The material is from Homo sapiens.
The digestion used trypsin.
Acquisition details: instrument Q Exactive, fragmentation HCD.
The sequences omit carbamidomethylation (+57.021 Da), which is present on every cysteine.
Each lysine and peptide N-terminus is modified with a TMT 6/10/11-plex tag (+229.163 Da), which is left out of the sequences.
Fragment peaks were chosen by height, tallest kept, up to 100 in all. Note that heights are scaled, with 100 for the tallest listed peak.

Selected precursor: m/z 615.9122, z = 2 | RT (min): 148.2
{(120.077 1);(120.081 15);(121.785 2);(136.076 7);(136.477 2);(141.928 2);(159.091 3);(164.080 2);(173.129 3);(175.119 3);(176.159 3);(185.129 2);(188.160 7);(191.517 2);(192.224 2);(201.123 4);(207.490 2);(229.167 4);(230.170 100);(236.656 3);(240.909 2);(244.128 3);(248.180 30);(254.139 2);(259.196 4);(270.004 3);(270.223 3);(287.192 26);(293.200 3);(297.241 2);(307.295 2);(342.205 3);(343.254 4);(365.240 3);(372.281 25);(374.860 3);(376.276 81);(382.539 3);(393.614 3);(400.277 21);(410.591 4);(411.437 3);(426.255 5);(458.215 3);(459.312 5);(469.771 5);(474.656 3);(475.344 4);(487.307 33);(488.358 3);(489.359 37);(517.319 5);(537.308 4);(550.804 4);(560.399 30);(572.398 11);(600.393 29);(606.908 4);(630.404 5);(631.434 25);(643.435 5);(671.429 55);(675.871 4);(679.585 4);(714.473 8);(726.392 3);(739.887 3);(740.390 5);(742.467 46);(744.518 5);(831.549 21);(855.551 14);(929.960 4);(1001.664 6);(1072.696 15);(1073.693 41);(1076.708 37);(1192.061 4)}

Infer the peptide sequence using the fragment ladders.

With a charge of 2+, the precursor at m/z 615.9122 amounts to 1229.810 Da as a neutral molecule.

y ladder, read from the C-terminal end, beginning with water plus a proton (19.018):
y1 376.276: +357.258 = K(+229.16)
y2 489.359: +113.083 = L/I
y3 560.399: +71.040 = A
y4 631.434: +71.035 = A
y5 744.518: +113.084 = L/I
y6 831.549: +87.031 = S
MH+ - last y ion: 399.27 = perhaps A + V, or G + L/I, after taking off the terminal +229.16 (order unknown)

Series: b; read from: N-terminus; start: a proton (1.007):
b1 287.192: +286.185 = G with the terminal +229.16
b2 400.277: +113.085 = L/I
b3 487.307: +87.030 = S
b4 600.393: +113.086 = L/I
b5 671.429: +71.036 = A
b6 742.467: +71.038 = A
b7 855.551: +113.084 = L/I
MH+ minus water minus the last b ion: 357.26 = K(+229.16)

Calculated mass 1229.811 Da; matched peptide GLSLAALK. Caveat: nothing in these steps tells L from I.

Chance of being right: 99%
Peak identities:
- 173.13: int LS-CO
- 185.13: int LA
- 201.12: int LS
- 230.17: whole tag
- 259.20: a1
- 287.19: b1
- 372.28: a2
- 376.28: y1
- 400.28: b2
- 459.31: a3
- 487.31: b3
- 489.36: y2
- 560.40: y3
- 572.40: a4
- 600.39: b4
- 606.91: p-H2O²⁺
- 631.43: y4
- 643.44: a5
- 671.43: b5
- 714.47: a6
- 742.47: b6
- 744.52: y5
- 831.55: y6
- 855.55: b7